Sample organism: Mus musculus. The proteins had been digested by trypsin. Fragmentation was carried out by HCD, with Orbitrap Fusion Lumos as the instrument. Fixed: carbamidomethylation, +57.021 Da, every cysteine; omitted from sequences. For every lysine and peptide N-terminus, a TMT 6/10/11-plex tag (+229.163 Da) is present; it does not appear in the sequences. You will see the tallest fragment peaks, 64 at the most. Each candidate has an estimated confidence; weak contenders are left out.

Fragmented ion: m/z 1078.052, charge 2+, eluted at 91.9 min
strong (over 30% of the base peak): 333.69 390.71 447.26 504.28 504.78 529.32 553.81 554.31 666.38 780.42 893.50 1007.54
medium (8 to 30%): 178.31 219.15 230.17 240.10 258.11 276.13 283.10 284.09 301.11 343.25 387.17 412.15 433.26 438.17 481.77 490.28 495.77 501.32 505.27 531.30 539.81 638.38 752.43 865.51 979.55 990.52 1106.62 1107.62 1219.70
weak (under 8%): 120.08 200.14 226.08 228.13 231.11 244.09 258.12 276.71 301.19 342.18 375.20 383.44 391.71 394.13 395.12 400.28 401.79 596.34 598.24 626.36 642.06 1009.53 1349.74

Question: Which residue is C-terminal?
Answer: It is asparagine (N).

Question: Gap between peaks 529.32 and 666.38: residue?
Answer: A gap of 137.06 fits histidine (H), residue mass 137.06.

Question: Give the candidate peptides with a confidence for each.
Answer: LGEHNINVLEGNEQFVN
Confidence: almost certain, 99%

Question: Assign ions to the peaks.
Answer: 120.08 is imm(F), 230.17 is intact tag, 283.10 is internal EGN-H2O, 301.11 is internal EGN, 342.18 is internal NIN, 343.25 is b1, 375.20 is internal QFV, 400.28 is b2, 438.17 is internal GEHN, 501.32 is a3, 529.32 is b3, 553.81 is b8++, 554.31 is b8++ isotope, 638.38 is a4, 666.38 is b4, 752.43 is a5, 780.42 is b5, 865.51 is a6, 893.50 is b6, 979.55 is a7, 990.52 is b7-NH3, 1007.54 is b7, 1106.62 is b8, 1107.62 is b8 isotope, 1219.70 is b9